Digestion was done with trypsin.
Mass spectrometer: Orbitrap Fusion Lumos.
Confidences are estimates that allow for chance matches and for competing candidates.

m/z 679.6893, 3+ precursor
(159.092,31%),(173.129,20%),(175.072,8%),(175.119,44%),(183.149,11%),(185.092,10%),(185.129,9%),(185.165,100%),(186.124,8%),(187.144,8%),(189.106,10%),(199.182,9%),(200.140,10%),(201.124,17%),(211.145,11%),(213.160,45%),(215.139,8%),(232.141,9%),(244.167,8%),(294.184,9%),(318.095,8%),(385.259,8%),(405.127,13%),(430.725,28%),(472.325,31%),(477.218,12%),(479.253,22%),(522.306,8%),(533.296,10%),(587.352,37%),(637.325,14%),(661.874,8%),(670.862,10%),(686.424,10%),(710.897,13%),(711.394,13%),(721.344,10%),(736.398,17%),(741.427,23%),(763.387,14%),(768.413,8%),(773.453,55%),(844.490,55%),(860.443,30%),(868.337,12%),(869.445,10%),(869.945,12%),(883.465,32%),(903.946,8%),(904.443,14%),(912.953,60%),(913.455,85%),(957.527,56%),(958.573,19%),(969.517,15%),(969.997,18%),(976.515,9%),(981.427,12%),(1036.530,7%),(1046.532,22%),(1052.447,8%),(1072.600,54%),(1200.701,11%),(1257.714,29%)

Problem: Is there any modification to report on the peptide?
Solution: Affirmative: deamidation on N15.

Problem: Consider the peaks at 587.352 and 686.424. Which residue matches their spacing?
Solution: The spacing of 99.072 matches valine (V), whose residue mass is 99.068.

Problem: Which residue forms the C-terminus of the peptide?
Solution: Arginine (R).

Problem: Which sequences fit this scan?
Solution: VLSSDDYGKDLASVN(deam)ALLR
Probability: 99%

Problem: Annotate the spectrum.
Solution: 173.13 -> LS-CO internal | 175.07 -> SS internal | 175.12 -> y1 | 185.13 -> LA internal | 185.17 -> a2 | 186.12 -> GK internal | 201.12 -> LS internal | 213.16 -> b2 | 318.10 -> SDD internal | 405.13 -> SSDD internal | 472.33 -> y4 | 587.35 -> y5 | 686.42 -> y6 | 710.90 -> y13(2+) | 711.39 -> y13(2+) isotope | 768.41 -> y14(2+) | 773.45 -> y7 | 844.49 -> y8 | 869.45 -> y16(2+) | 869.95 -> y16(2+) isotope | 903.95 -> y17-H2O(2+) | 904.44 -> y17-NH3(2+) | 912.95 -> y17(2+) | 913.46 -> y17(2+) isotope | 1072.60 -> y10 | 1200.70 -> y11 | 1257.71 -> y12